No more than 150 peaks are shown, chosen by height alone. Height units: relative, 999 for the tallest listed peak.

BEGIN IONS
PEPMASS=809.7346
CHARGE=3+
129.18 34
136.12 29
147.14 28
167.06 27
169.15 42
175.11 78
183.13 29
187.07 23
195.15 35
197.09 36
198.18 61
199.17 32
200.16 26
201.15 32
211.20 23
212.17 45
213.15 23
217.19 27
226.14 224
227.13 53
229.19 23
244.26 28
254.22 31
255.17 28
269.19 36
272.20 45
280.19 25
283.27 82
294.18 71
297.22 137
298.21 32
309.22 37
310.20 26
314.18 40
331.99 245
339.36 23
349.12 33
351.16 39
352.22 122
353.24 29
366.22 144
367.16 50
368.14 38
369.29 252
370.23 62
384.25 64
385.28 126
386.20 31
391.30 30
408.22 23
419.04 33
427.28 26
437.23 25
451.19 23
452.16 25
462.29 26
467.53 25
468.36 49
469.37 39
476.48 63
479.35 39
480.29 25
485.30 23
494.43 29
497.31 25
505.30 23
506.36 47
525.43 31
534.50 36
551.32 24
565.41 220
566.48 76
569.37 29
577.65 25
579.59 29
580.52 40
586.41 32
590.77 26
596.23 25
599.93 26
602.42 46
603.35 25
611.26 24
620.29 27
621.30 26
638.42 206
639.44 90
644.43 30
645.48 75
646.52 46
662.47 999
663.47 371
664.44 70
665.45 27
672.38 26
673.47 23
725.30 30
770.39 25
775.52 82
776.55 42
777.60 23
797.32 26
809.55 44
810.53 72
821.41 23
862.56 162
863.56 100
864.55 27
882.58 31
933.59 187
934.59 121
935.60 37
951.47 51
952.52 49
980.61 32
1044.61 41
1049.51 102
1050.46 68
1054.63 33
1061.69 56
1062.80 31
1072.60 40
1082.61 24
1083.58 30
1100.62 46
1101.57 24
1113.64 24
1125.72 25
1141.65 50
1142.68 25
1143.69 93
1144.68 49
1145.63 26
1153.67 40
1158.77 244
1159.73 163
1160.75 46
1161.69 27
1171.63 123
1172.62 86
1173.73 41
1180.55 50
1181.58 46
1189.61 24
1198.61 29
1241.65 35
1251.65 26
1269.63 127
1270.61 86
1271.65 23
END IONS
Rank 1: VERPSS[+79.9663]PFSMAPQASLPPVPPR
Posterior probability: 90%
Lower-ranked matches: nothing close
PTMs: phosphorylation on S6 | Monoisotopic mass: 2426.1818 Da | Intensity explained: 54% | Bond coverage: 15 of 21 | Protein: E3 ubiquitin-protein ligase CBL (Cbl, P22682) | Protein positions: 476-497 | Organism: Mus musculus | Observed mass: 2426.182 Da
Interpreted peaks:
y1 175.11
a2 201.15
b2-H2O 211.20
b2 229.19
y2 272.20
y5++ 283.27
y6++ 331.99
y3-NH3 352.22
y3-NH3 13C 353.24
y3 369.29
y3 13C 370.23
b3 385.28
b3 13C 386.20
y4 468.36
y5 565.41
y5 13C 566.48
b5 569.37
b11-H3PO4++ 586.41
b6-H3PO4 638.42
b6-H3PO4 13C 639.44
y6 662.47
y6 13C 663.47
y7 775.52
y7 13C 776.55
y8 862.56
y8 13C 863.56
y9 933.59
y9 13C 934.59
b9-H2O 1049.51
y10 1061.69
y10 13C 1062.80
y11 1158.77
y11 13C 1159.73
b11-H3PO4 1171.63
b11-H3PO4 13C 1172.62
b10-H2O 1180.55
b10 1198.61
b11 1269.63
b11 13C 1270.61

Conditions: Sample source (organism): Mus musculus. The mass spectrometer used for acquisition was Orbitrap Fusion Lumos. Fragment masses are of low resolution, good to about 0.5 m/z.